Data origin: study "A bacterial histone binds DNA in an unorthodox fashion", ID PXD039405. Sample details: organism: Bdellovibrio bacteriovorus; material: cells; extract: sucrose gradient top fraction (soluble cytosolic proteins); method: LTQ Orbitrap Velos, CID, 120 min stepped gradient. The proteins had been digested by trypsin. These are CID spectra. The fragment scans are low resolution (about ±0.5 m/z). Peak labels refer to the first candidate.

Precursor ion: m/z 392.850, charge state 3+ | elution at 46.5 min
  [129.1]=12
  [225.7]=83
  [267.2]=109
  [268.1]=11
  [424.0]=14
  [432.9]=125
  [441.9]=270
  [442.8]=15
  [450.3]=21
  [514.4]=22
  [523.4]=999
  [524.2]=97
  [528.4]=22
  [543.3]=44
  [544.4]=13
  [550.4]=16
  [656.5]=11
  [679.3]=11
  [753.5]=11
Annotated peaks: 450.3 (y3 +FRK); 225.7 (y3++); 753.5 (y6 +TSD); 441.9 (y7++ +E); 523.4 (y8++ +Y); 432.9 (y7-H2O++); 514.4 (y8-H2O++); 267.2 (a2)
Candidate peptides: {"MYETSDFRK": "99%"}
Mods: none | Matched intensity: 86% | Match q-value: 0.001 | Species: Bdellovibrio bacteriovorus | Measured neutral mass: 1175.528 Da